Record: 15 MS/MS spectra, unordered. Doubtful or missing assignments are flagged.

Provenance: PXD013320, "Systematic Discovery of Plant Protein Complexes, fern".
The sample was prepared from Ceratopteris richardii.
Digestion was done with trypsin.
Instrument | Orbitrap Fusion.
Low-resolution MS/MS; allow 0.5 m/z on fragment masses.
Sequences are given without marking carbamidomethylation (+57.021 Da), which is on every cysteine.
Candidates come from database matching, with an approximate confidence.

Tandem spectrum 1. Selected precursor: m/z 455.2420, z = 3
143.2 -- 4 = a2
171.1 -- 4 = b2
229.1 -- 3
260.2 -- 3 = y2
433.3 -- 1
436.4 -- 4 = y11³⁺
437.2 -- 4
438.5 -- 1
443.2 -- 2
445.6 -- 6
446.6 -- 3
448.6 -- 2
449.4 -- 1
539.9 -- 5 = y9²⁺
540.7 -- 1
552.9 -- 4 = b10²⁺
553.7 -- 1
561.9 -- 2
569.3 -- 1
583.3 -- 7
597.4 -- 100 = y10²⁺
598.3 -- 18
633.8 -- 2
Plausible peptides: {"GLDFEGLKEDLK": "fairly confident"}
Elemental formula: C61H98N14O21
Backbone bonds with an ion: 4 of 11

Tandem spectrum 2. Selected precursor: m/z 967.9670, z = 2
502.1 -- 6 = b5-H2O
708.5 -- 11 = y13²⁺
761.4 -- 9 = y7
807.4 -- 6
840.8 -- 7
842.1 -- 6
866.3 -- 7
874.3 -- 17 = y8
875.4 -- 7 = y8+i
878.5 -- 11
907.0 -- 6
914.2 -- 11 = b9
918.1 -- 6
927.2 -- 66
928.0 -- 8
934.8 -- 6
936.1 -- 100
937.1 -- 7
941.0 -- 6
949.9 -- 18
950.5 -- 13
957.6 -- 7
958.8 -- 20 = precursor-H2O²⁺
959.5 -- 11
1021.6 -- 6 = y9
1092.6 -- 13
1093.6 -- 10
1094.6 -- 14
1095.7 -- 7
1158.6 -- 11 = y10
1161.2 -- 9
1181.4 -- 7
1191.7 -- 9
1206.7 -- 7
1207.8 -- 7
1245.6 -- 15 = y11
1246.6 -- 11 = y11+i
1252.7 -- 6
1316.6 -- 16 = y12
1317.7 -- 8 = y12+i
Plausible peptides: {"EGAFDVASHM[+15.9949]LSELLGSR": "fairly confident"}
Elemental formula: C82H131N23O29S
Backbone bonds with an ion: 7 of 17
Species: Ceratopteris richardii

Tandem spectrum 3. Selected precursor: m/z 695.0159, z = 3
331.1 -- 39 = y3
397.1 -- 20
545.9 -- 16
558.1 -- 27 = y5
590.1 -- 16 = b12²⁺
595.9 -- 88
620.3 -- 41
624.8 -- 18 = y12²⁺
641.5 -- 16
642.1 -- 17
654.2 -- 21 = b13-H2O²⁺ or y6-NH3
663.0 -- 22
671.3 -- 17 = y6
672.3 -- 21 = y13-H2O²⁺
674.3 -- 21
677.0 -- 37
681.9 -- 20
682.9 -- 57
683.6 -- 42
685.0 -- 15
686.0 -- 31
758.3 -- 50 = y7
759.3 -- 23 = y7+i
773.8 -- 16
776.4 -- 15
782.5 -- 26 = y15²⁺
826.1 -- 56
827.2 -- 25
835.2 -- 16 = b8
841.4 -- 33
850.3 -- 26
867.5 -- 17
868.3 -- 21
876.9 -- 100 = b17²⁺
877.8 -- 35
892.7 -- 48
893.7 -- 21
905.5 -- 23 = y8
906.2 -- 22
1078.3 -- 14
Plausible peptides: {"VDTGFTTINGDGFSLNIPSK": "fairly confident"}
Elemental formula: C92H143N23O32
Backbone bonds with an ion: 7 of 19
Species: Ceratopteris richardii

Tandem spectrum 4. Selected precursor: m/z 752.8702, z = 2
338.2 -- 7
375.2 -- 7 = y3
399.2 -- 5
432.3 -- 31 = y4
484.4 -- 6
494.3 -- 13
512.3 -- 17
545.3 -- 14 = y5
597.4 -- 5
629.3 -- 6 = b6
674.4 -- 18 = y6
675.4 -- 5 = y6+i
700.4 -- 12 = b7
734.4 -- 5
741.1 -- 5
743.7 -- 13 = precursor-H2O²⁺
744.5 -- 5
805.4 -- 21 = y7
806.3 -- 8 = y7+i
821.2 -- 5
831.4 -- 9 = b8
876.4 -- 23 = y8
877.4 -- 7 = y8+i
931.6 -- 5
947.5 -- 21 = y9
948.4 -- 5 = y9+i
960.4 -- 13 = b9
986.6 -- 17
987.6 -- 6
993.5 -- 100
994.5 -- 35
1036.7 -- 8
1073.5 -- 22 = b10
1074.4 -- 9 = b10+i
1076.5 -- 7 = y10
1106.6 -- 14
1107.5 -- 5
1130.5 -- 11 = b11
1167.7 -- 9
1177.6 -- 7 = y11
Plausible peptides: {"VDITEAAMELGAER": "confident"}
Elemental formula: C62H105N17O24S
Backbone bonds with an ion: 9 of 13
Species: Ceratopteris richardii

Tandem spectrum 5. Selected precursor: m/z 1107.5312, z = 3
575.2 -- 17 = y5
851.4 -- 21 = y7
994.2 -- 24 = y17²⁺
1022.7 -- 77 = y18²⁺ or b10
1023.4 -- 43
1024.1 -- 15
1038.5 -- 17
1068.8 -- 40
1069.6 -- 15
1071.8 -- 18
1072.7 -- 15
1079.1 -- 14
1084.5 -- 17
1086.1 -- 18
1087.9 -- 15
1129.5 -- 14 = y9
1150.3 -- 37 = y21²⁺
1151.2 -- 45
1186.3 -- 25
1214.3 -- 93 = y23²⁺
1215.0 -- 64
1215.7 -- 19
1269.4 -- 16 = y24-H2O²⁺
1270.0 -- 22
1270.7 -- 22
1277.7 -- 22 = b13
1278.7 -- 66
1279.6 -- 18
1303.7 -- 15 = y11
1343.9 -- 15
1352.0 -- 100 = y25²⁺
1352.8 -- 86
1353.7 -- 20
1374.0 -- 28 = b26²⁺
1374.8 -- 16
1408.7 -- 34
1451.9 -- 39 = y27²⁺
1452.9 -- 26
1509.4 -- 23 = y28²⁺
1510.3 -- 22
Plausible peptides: {"GFVDSLFQGAVGVGTQHAVM[+15.9949]SSYDYISQGQR": "fairly confident"}
Elemental formula: C145H218N40O48S
Backbone bonds with an ion: 11 of 30

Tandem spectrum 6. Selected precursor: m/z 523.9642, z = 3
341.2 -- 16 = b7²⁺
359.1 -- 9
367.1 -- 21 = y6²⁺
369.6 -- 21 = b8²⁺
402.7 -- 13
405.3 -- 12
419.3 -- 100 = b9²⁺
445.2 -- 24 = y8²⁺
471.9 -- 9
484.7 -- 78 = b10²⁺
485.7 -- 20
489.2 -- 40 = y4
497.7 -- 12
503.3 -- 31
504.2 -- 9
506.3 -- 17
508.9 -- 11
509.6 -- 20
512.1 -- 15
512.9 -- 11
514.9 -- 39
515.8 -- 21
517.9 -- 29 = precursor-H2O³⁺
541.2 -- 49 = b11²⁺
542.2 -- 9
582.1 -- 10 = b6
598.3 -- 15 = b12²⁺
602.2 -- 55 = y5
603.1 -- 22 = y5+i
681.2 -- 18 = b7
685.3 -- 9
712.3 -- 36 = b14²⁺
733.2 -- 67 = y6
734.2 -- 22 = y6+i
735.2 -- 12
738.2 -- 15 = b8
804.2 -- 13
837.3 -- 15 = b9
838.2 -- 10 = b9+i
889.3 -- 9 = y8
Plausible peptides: {"VRPATGVGVMLNDLK": "confident"}
Elemental formula: C68H120N20O20S
Backbone bonds with an ion: 8 of 14
Species: Ceratopteris richardii

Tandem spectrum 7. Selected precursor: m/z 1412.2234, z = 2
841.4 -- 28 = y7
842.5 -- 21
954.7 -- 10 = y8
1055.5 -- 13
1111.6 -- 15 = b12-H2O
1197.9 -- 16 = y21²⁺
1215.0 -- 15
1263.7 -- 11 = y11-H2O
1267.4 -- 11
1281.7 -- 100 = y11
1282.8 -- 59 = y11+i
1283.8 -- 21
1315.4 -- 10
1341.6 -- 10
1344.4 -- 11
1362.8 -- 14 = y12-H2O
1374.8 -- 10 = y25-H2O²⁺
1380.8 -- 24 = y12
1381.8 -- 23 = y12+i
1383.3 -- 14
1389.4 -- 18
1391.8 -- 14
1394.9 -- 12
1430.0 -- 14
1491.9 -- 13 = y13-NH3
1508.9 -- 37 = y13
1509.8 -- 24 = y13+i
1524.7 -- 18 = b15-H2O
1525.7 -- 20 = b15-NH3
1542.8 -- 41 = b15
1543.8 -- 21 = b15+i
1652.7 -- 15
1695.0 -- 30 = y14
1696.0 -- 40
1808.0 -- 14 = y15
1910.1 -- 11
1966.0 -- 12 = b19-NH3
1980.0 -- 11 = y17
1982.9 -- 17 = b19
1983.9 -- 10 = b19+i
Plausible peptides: {"GADSVEGVEATLWQVPETLPEQVLQK": "fairly confident"}
Elemental formula: C125H199N31O43
Backbone bonds with an ion: 9 of 25
Species: Ceratopteris richardii

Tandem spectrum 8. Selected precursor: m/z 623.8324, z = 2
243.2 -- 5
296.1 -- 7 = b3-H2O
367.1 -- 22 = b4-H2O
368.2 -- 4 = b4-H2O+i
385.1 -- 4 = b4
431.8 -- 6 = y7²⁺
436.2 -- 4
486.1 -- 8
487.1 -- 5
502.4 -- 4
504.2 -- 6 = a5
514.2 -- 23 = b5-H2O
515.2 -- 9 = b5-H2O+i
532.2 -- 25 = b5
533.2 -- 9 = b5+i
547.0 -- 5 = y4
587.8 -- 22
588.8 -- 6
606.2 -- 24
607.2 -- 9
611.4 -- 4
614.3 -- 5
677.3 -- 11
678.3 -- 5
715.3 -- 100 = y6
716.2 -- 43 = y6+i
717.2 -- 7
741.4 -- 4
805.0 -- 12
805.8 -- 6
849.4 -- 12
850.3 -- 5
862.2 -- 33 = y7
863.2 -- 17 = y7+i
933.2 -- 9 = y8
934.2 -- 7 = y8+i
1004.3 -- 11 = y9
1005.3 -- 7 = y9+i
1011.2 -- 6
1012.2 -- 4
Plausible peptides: {"ELAAFPASWVR": "confident"}
Elemental formula: C59H87N15O15
Backbone bonds with an ion: 5 of 10
Species: Ceratopteris richardii

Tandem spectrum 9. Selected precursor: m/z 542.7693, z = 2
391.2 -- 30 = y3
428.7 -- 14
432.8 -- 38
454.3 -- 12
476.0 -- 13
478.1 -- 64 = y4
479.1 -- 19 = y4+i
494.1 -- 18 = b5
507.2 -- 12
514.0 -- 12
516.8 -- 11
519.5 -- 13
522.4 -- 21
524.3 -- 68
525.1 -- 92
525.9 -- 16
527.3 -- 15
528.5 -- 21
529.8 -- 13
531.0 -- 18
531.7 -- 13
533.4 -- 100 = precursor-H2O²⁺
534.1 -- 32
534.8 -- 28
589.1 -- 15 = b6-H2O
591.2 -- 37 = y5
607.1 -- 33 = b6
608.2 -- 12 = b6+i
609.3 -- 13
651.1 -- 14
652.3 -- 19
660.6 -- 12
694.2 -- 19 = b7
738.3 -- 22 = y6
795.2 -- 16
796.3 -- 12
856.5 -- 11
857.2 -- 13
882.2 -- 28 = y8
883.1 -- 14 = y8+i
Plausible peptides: {"DSSGFLSPFK": "confident"}
Elemental formula: C50H73N11O16
Backbone bonds with an ion: 5 of 9
Species: Ceratopteris richardii

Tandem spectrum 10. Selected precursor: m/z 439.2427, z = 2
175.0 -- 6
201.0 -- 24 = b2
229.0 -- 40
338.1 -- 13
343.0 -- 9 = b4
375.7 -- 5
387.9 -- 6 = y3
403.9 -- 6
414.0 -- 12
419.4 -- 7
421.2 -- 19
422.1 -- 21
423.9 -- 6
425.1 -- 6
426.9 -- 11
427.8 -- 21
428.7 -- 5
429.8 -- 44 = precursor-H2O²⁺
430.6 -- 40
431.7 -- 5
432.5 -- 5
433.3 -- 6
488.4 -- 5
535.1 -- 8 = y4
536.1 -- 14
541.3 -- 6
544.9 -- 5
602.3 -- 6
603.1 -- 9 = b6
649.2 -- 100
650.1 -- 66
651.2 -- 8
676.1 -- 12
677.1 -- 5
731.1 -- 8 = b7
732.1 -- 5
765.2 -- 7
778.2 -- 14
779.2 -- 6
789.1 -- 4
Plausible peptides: {"EAAAFLQK": "leaning"}

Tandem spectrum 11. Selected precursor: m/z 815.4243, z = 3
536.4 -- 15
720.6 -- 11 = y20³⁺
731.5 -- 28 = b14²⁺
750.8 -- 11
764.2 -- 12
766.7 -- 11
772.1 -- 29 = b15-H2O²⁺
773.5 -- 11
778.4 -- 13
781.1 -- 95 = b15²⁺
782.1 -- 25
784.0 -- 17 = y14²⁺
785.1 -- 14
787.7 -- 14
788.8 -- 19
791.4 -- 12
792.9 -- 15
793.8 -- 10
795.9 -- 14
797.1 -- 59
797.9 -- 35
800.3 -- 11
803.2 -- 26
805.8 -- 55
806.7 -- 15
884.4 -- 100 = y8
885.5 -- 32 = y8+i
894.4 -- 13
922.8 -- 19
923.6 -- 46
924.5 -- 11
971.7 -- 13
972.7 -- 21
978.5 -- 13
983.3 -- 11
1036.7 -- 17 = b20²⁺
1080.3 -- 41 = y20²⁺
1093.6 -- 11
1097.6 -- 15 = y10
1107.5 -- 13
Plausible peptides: {"EGVPSAISHGLWLNVPDLDAPTR": "fairly confident"}
Elemental formula: C109H170N30O34
Backbone bonds with an ion: 6 of 22
Species: Ceratopteris richardii

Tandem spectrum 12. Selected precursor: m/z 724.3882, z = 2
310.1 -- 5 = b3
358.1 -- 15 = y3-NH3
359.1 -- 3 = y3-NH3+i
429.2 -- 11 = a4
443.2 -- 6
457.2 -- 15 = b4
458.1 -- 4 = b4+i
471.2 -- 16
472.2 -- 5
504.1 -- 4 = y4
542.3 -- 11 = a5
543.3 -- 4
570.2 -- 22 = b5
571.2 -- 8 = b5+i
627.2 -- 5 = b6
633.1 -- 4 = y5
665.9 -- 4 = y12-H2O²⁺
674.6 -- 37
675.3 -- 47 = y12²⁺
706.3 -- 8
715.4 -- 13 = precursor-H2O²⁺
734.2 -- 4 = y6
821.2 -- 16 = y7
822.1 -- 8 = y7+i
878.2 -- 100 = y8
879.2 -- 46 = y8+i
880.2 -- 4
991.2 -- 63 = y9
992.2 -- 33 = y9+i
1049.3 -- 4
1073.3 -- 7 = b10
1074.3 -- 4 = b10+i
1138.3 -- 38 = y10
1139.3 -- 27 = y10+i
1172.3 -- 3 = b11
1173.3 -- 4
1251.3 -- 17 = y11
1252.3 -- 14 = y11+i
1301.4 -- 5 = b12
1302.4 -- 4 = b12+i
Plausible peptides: {"VPLFIGSTEEVEK": "confident"}
Elemental formula: C66H106N14O22
Backbone bonds with an ion: 12 of 12
Species: Ceratopteris richardii

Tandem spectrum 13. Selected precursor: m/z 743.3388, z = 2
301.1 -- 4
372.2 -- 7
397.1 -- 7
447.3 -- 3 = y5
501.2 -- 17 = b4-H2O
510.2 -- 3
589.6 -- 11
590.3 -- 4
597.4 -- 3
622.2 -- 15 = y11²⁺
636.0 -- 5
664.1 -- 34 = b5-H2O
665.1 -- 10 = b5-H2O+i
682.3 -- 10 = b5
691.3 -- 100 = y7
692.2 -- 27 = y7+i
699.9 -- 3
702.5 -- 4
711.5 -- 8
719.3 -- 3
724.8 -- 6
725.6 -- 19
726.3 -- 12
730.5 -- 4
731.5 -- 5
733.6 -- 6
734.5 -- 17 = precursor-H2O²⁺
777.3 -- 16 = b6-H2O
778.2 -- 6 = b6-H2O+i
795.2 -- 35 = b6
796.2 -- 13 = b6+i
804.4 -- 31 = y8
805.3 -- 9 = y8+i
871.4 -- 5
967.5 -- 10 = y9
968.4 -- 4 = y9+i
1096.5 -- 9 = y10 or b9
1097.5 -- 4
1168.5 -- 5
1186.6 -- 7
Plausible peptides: {"ELM[+15.9949]EYLPM[+15.9949]GGSAR": "confident"}
Elemental formula: C62H100N16O22S2
Backbone bonds with an ion: 5 of 12

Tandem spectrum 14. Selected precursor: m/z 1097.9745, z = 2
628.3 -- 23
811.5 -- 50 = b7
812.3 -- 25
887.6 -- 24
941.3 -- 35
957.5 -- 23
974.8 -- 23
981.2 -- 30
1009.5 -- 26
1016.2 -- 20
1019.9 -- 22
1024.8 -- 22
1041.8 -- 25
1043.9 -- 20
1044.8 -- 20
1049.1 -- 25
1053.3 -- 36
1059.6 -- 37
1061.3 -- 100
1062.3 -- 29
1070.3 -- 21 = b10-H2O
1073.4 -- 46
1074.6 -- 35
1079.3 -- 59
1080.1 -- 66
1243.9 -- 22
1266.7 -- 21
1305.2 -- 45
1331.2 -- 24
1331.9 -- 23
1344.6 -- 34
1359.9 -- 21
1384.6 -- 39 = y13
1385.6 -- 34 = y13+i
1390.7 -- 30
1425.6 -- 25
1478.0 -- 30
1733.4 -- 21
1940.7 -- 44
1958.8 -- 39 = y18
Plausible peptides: {"HVSGEWDGYGAEFTNSGEPR": "tentative"}

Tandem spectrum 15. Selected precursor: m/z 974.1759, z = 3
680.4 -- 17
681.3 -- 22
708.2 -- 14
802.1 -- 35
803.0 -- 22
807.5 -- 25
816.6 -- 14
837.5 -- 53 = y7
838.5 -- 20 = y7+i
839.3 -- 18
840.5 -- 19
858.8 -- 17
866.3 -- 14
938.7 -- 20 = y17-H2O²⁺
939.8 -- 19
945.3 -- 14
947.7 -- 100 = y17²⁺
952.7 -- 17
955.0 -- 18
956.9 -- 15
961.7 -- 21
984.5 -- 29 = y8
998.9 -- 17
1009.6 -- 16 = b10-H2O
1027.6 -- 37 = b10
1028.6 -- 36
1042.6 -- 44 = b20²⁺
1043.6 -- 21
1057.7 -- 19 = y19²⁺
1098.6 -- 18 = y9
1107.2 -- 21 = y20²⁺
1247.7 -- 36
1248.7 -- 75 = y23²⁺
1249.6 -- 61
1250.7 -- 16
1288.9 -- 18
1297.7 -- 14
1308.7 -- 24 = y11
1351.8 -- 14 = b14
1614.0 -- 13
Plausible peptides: {"LTLPPGEVGYPGGIFNPLNFPTSLEYK": "fairly confident"}
Elemental formula: C139H206N30O39
Backbone bonds with an ion: 9 of 26